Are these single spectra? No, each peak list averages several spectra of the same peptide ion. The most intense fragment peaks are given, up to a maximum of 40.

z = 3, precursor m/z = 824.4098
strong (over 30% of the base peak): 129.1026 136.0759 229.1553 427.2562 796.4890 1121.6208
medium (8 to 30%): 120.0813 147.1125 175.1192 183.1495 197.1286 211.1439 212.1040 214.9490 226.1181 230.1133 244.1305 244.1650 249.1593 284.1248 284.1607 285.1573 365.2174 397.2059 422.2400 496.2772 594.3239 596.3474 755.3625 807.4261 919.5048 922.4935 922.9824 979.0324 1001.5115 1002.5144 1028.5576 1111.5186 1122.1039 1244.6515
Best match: VGAEVYVSANGTLTTDATSEGTVTK - tentative; NINPTQTAAWQALQKHFDEMK - doubtful
Annotated peaks, taking the likeliest candidate: 129.1026 (a2), 136.0759 (imm Y), 147.1125 (y1), 1244.6515 (b13-NH3)

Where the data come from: The sample is from Escherichia coli. Frag. method: HCD.